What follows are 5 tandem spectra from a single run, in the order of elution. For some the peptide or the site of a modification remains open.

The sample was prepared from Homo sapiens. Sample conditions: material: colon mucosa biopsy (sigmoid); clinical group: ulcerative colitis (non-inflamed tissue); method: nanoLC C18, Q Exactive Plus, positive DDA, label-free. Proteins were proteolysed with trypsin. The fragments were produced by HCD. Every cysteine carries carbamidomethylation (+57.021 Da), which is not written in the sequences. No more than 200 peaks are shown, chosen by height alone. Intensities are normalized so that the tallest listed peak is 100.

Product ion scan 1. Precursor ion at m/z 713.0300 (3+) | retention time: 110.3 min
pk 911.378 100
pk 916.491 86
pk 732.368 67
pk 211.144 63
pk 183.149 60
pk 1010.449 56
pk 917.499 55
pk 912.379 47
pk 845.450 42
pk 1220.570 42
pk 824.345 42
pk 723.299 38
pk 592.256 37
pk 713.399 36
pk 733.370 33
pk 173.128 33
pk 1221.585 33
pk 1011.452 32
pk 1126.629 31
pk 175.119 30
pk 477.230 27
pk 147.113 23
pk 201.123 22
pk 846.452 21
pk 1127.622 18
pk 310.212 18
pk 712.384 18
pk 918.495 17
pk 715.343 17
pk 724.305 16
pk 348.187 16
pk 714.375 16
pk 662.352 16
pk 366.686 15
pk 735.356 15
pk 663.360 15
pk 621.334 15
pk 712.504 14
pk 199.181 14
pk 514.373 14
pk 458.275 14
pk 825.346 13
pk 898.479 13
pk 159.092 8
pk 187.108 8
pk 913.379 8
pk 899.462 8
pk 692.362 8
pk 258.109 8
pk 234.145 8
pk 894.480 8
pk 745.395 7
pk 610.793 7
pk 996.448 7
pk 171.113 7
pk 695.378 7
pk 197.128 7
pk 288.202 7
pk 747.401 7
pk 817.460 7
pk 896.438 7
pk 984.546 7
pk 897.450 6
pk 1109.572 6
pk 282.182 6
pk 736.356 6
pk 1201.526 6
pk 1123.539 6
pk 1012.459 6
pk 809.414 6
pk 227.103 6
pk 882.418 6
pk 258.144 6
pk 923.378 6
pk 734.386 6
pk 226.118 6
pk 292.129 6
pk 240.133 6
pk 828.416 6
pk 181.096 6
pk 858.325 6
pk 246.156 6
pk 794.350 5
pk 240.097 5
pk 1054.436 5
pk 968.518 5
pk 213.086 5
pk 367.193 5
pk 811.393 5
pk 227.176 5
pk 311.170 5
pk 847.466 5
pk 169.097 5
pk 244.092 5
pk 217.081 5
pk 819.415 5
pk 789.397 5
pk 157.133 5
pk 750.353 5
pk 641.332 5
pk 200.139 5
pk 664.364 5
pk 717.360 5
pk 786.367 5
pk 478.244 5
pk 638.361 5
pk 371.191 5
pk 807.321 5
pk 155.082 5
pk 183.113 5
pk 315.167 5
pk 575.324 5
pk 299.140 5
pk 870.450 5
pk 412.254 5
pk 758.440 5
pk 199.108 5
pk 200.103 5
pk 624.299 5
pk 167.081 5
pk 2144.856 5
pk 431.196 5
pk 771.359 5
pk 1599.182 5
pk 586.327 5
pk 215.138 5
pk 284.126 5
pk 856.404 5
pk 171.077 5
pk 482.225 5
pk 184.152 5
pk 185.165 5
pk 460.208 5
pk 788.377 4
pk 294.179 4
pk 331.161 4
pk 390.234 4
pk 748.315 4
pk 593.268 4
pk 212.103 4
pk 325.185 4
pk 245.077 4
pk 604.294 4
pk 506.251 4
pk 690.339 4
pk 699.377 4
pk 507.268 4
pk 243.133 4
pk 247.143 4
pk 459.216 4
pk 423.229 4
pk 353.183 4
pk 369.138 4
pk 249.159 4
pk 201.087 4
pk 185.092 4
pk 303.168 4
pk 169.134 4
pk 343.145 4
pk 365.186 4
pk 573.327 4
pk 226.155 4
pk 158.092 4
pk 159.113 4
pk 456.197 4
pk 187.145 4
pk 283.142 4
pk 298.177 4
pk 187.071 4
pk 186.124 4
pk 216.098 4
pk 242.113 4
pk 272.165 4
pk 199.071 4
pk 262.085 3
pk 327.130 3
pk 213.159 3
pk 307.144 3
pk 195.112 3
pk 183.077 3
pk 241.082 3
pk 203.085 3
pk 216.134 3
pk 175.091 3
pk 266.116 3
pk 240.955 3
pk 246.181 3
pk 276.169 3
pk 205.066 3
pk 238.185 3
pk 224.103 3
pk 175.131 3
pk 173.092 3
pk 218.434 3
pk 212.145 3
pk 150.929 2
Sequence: KFAQEQIAPLVSTMDENSK with an M+1 precursor - very likely, 90%
Cleavages seen: 14 of 18; Protein match: Short/branched chain specific acyl-CoA dehydrogenase, mitochondrial (ACADSB, P45954); Order not shown by the fragments: K1-F2, A3-Q6
Annotated peaks:
- 147.113: y1
- 234.145: y2
- 348.187: y3
- 477.230: y4
- 592.256: y5
- 723.299: y6
- 824.345: y7
- 911.378: y8
- 456.197: y8^2
- 1010.449: y9
- 1123.539: y10
- 1220.570: y11
- 610.793: y11^2
- 276.169: b2
- 732.368: b6
- 366.686: b6^2
- 845.450: b7
- 423.229: b7^2
- 916.491: b8
- 507.268: b9^2
- 1126.629: b10
- 216.134: y2-H2O
- 331.161: y3-NH3
- 459.216: y4-H2O
- 460.208: y4-NH3
- 807.321: y7-NH3
- 715.343: b6-NH3
- 828.416: b7-NH3
- 898.479: b8-H2O
- 899.462: b8-NH3
- 817.460: a7
- 159.113: internal VS-CO
- 169.097: internal AP
- 183.149: internal PL-CO
- 185.165: internal LV-CO
- 187.108: internal VS
- 200.103: internal AQ
- 211.144: internal PL
- 213.159: internal LV
- 216.098: internal EN-CO
- 217.081: internal DE-CO
- 240.097: internal QE-H2O
- 244.092: internal EN
- 245.077: internal DE
- 258.109: internal QE
- 282.182: internal IAP
- 310.212: internal PLV
- 353.183: internal EQI-H2O
- 371.191: internal EQI
- 184.152: internal PL-CO iso1
- 212.145: internal PL iso1
- 724.305: y6 iso1
- 733.370: b6 iso1
- 825.346: y7 iso1
- 846.452: b7 iso1
- 912.379: y8 iso1
- 913.379: y8 iso2
- 917.499: b8 iso1
- 918.495: b8 iso2
- 1011.452: y9 iso1
- 1012.459: y9 iso2

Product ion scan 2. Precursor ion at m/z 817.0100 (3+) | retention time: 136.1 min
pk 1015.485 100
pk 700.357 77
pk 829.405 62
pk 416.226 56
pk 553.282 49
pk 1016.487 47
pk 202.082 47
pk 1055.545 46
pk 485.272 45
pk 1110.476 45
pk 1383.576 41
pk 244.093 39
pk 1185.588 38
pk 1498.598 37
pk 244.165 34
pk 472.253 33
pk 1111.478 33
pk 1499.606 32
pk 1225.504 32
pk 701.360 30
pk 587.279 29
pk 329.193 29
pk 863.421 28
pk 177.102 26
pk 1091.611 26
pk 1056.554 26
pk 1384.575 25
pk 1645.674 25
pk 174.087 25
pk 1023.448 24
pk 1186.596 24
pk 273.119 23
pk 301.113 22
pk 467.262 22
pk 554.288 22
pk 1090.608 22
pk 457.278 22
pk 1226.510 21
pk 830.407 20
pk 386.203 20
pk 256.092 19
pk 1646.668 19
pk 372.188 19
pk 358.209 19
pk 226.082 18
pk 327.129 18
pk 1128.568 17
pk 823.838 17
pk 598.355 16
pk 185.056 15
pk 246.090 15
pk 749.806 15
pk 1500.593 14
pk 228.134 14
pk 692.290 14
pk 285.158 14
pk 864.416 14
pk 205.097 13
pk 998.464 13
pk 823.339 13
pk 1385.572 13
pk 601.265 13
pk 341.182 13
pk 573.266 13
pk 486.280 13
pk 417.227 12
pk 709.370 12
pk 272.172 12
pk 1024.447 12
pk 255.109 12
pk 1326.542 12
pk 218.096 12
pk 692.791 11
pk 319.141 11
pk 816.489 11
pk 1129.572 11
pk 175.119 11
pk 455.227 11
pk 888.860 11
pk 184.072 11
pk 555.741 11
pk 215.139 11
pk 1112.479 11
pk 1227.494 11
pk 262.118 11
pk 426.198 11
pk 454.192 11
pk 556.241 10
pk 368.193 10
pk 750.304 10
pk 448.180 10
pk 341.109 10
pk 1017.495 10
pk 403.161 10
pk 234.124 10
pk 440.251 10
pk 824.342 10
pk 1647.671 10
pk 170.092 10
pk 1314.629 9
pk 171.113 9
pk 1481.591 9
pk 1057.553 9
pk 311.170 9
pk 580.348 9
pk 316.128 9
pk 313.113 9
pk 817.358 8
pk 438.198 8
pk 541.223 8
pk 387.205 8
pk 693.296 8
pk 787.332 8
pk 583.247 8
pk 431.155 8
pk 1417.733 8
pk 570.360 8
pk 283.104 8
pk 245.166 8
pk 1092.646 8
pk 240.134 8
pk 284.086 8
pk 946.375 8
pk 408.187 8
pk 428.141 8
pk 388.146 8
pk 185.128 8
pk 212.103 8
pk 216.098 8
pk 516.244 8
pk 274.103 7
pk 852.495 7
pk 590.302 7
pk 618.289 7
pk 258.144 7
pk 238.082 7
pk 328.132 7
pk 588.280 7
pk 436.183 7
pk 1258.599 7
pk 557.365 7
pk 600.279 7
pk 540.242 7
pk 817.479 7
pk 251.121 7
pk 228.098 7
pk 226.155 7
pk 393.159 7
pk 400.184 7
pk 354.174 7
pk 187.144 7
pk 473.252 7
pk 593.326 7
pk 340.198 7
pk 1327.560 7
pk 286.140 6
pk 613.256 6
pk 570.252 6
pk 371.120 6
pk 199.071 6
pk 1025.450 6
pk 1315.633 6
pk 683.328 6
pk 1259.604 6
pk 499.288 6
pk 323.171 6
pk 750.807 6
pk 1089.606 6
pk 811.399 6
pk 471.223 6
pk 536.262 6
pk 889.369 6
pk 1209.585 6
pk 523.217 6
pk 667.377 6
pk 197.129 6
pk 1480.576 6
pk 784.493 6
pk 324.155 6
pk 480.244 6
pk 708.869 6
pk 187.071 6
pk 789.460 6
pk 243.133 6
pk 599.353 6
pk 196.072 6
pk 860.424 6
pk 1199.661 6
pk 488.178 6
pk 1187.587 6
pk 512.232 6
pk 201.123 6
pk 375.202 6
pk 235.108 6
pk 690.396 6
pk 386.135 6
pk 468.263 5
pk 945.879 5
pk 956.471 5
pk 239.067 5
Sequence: NSADGLNMFDGTDSCYFHSGPR with an M+1 precursor - likely, 70%; else NSADGLN(+0.98)MFDGTDSCYFHSGPR - long shot, 15%
The extra dalton could be deamidation or an isotope peak.
Protein match: 1,4-alpha-glucan-branching enzyme (GBE1, Q04446)
Annotated peaks (best match):
- 175.119: y1
- 272.172: y2
- 329.193: y3
- 416.226: y4
- 553.282: y5
- 700.357: y6
- 863.421: y7
- 1023.448: y8
- 512.232: y8^2
- 1110.476: y9
- 555.741: y9^2
- 1225.504: y10
- 613.256: y10^2
- 1326.542: y11
- 1383.576: y12
- 692.290: y12^2
- 1498.598: y13
- 749.806: y13^2
- 1645.674: y14
- 823.339: y14^2
- 888.860: y15^2
- 945.879: y16^2
- 202.082: b2
- 273.119: b3
- 388.146: b4
- 536.262: y5-NH3
- 683.328: y6-NH3
- 1480.576: y13-H2O
- 1481.591: y13-NH3
- 184.072: b2-H2O
- 185.056: b2-NH3
- 255.109: b3-H2O
- 256.092: b3-NH3
- 371.120: b4-NH3
- 428.141: b5-NH3
- 540.242: b6-H2O
- 541.223: b6-NH3
- 174.087: a2
- 244.093: internal ADG
- 274.103: internal SAD
- 285.158: internal GLN
- 286.140: internal DGL
- 393.159: internal NMF
- 400.184: internal DGLN
- 417.227: y4 iso1
- 554.288: y5 iso1
- 556.241: y9^2 iso1
- 692.791: y12^2 iso1
- 693.296: y12^2 iso2
- 701.360: y6 iso1
- 750.304: y13^2 iso1
- 750.807: y13^2 iso2
- 823.838: y14^2 iso1
- 824.342: y14^2 iso2
- 889.369: y15^2 iso1
- 946.375: y16^2 iso1
- 1024.447: y8 iso1
- 1025.450: y8 iso2
- 1111.478: y9 iso1
- 1112.479: y9 iso2
- 1226.510: y10 iso1
- 1384.575: y12 iso1
- 1385.572: y12 iso2
- 1499.606: y13 iso1
- 1646.668: y14 iso1
- 1647.671: y14 iso2

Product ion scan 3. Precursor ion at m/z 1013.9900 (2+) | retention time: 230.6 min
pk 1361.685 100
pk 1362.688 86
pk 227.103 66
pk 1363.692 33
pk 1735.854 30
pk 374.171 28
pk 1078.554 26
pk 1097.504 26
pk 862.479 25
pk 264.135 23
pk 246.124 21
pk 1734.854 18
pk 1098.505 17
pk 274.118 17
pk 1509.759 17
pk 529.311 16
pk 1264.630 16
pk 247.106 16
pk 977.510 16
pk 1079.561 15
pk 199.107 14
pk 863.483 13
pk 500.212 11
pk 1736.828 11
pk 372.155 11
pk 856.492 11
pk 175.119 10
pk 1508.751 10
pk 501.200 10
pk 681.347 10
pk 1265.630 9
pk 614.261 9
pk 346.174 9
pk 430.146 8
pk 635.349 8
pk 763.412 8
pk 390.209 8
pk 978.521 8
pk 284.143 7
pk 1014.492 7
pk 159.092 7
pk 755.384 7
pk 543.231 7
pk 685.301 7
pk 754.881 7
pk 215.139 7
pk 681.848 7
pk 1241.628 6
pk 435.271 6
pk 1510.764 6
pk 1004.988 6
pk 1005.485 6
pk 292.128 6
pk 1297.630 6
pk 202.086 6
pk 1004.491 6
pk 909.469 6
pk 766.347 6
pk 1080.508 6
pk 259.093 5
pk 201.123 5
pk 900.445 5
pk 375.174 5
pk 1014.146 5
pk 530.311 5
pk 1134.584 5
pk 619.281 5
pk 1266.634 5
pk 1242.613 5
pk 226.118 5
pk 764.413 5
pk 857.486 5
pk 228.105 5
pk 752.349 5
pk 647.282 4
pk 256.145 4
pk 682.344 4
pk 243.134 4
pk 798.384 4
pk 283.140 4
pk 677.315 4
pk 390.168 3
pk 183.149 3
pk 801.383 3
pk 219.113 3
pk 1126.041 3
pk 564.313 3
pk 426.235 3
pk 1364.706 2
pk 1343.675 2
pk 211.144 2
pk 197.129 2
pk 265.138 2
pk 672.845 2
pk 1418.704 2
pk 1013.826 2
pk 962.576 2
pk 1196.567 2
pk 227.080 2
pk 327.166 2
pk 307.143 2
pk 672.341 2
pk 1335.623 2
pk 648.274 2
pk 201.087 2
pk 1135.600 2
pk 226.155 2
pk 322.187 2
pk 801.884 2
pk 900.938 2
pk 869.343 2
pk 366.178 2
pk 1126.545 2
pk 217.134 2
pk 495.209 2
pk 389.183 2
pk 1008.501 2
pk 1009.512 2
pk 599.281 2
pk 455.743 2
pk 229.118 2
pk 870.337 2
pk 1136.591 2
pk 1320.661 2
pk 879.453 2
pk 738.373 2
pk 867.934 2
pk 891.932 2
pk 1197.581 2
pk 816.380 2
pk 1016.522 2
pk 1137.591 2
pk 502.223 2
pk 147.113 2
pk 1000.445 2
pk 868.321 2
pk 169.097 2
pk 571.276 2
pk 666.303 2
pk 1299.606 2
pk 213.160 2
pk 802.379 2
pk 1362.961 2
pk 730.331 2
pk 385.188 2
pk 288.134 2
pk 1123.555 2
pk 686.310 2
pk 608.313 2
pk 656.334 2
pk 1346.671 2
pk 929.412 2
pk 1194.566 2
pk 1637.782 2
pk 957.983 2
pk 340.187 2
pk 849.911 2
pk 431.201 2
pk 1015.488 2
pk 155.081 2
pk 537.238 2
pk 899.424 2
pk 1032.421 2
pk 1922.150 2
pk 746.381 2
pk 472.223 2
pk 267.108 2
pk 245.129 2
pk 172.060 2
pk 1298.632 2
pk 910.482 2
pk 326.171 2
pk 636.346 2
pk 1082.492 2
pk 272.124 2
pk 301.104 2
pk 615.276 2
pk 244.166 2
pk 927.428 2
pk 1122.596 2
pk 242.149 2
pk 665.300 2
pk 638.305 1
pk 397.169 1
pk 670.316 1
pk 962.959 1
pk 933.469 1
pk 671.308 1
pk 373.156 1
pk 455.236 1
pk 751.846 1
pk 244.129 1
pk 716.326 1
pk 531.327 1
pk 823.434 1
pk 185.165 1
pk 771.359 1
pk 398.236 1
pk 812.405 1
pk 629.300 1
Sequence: QYPEFPWTDVQAEIFR with an M+1 precursor - very likely, 90%
Cleavages seen: 14 of 15; Protein match: Tubulin--tyrosine ligase-like protein 12 (TTLL12, Q14166); Order not shown by the fragments: Q1-Y2
Annotated peaks:
- 175.119: y1
- 322.187: y2
- 435.271: y3
- 564.313: y4
- 635.349: y5
- 763.412: y6
- 862.479: y7
- 977.510: y8
- 1078.554: y9
- 1264.630: y10
- 1361.685: y11
- 681.347: y11^2
- 1508.751: y12
- 754.881: y12^2
- 1637.782: y13
- 1734.854: y14
- 867.934: y14^2
- 292.128: b2
- 389.183: b3
- 665.300: b5
- 746.381: y6-NH3
- 1343.675: y11-H2O
- 672.341: y11-H2O^2
- 274.118: b2-H2O
- 372.155: b3-NH3
- 500.212: b4-H2O
- 501.200: b4-NH3
- 647.282: b5-H2O
- 648.274: b5-NH3
- 264.135: a2
- 1004.491: prec-H2O^2
- 199.107: internal PE-CO
- 201.087: internal AE
- 215.139: internal EI-CO
- 217.134: internal FP-CO
- 227.103: internal PE
- 243.134: internal EI
- 245.129: internal FP
- 288.134: internal WT
- 374.171: internal PEF
- 385.188: internal PWT
- 390.168: internal YPE
- 537.238: internal YPEF
- 599.281: internal PWTDV
- 159.092: immonium W
- 228.105: internal PE iso1
- 265.138: a2 iso1
- 373.156: b3-NH3 iso1
- 375.174: internal PEF iso1
- 666.303: b5 iso1
- 672.845: y11-H2O^2 iso1
- 681.848: y11^2 iso1
- 682.344: y11^2 iso2
- 755.384: y12^2 iso1
- 764.413: y6 iso1
- 863.483: y7 iso1
- 978.521: y8 iso1
- 1004.988: prec-H2O^2 iso1
- 1005.485: prec-H2O^2 iso2
- 1079.561: y9 iso1
- 1265.630: y10 iso1
- 1266.634: y10 iso2
- 1362.688: y11 iso1
- 1363.692: y11 iso2
- 1364.706: y11 iso3
- 1509.759: y12 iso1
- 1510.764: y12 iso2
- 1735.854: y14 iso1

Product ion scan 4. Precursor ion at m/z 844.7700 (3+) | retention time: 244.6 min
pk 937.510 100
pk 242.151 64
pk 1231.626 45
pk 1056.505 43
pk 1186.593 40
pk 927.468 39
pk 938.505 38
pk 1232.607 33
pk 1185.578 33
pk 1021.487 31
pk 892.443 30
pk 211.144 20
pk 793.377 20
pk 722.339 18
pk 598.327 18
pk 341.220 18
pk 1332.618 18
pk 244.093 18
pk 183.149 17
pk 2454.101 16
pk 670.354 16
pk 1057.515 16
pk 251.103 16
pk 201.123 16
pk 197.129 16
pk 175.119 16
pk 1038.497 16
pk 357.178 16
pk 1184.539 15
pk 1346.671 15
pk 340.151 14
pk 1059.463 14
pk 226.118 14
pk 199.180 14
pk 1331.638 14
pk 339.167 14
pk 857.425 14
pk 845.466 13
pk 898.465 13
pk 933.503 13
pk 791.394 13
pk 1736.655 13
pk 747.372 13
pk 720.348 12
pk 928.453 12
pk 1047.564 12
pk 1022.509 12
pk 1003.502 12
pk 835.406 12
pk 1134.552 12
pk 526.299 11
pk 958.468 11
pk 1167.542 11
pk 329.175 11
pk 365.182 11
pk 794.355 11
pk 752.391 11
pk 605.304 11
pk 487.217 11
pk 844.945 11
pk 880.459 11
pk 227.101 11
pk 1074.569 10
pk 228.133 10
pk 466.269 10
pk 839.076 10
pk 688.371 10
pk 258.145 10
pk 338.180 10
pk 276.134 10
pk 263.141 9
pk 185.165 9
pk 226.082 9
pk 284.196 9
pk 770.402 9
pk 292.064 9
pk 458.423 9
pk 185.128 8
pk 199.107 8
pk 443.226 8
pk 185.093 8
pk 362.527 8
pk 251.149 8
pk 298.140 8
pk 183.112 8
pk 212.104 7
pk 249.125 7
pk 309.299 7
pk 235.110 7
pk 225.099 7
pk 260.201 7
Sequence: IQVISQSSTELNPIEVAIDEMSK with an M+1 precursor - likely, 80%; else IQVISQSSTELN(+0.98)PIEVAIDEMSK - long shot, 5%
The extra dalton could be deamidation or an isotope peak.
Protein match: Dedicator of cytokinesis protein 10 (DOCK10, Q96BY6)
Annotated peaks (best match):
- 365.182: y3
- 722.339: y6
- 793.377: y7
- 892.443: y8
- 1021.487: y9
- 1231.626: y11
- 242.151: b2
- 341.220: b3
- 927.468: b9-NH3
- 284.196: internal VAI
- 339.167: internal ELN-H2O
- 357.178: internal ELN

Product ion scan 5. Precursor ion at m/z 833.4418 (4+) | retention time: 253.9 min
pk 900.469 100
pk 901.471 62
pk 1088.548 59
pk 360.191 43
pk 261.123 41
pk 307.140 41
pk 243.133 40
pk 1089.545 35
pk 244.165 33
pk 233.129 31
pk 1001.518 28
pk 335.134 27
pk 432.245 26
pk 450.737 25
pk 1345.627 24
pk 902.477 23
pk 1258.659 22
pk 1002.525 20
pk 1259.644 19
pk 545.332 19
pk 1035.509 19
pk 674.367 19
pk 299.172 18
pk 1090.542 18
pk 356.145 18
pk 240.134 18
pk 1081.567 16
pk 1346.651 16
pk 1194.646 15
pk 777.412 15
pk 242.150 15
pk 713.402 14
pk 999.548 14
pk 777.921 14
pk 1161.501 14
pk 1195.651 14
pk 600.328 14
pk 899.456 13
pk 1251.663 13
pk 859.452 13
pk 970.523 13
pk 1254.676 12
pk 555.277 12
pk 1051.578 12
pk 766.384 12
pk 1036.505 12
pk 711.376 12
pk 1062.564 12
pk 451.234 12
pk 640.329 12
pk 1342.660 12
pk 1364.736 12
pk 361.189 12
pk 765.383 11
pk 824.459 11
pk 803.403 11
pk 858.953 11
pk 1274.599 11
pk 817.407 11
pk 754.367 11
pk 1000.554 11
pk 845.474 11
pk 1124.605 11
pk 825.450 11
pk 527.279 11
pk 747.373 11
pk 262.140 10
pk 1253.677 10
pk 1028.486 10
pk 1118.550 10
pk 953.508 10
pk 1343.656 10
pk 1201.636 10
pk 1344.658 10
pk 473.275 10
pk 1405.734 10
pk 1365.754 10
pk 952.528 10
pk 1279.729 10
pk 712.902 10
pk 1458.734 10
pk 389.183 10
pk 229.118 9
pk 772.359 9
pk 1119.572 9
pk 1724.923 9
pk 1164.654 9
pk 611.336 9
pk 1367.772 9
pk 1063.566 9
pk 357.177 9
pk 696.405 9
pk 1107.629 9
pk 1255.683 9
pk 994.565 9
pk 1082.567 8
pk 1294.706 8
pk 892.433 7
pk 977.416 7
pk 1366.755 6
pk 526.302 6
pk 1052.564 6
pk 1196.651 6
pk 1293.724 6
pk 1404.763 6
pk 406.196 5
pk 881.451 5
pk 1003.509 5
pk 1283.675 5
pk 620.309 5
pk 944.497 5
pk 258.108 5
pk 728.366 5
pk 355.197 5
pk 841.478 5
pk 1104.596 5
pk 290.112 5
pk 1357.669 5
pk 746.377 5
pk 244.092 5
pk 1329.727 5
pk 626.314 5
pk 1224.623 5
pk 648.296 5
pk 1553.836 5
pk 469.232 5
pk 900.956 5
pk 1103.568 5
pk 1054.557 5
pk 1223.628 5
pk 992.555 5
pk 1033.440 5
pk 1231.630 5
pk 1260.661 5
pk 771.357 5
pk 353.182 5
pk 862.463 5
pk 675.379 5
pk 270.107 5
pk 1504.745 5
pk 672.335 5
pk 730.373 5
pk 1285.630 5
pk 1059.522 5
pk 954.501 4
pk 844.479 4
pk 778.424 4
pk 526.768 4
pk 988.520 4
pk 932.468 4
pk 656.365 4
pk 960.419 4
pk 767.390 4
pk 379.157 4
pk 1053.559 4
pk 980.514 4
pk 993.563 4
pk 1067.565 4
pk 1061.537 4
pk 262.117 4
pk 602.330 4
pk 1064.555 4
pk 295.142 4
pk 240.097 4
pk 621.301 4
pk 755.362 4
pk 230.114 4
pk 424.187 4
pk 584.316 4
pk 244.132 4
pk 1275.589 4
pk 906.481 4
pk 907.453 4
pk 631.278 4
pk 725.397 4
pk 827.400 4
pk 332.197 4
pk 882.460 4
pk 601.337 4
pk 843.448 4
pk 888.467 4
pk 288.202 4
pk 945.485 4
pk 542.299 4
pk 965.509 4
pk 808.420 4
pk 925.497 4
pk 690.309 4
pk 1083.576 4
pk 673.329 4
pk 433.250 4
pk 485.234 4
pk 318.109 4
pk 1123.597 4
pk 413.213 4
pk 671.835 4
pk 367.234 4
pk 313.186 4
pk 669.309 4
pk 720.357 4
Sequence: EIYPYVIQ(+0.98)ELRPTLNELGISTPEELGLDK - toss-up, 50%; else EIYPYVIQELRPTLN(+0.98)ELGISTPEELGLDK - long shot, 30%; else EIYPYVIQELRPTLNELGISTPEELGLDK with an M+1 precursor - long shot, 15%
Protein match: Cytochrome c oxidase subunit 5A, mitochondrial (COX5A, P20674)
Annotated peaks (best match):
- 262.140: y2
- 432.245: y4
- 545.332: y5
- 674.367: y6
- 803.403: y7
- 900.469: y8
- 450.737: y8^2
- 1001.518: y9
- 1088.548: y10
- 1201.636: y11
- 1258.659: y12
- 1283.675: y23^2
- 243.133: b2
- 406.196: b3
- 765.383: b6
- 1405.734: b11
- 858.953: b14^2
- 980.514: b16^2
- 244.132: y2-H2O
- 656.365: y6-H2O
- 906.481: y17-NH3^2
- 485.234: b4-H2O
- 648.296: b5-H2O
- 747.373: b6-H2O
- 1118.550: b9-H2O
- 1231.630: b10-H2O
- 356.145: internal PEE
- 357.177: internal LNE
- 360.191: internal PYV
- 424.187: internal YPY
- 469.232: internal PEEL
- 473.275: internal PYVI
- 555.277: internal PTLNE
- 433.250: y4 iso1
- 859.452: b14^2 iso1
- 901.471: y8 iso1
- 902.477: y8 iso2
- 1002.525: y9 iso1
- 1089.545: y10 iso1
- 1090.542: y10 iso2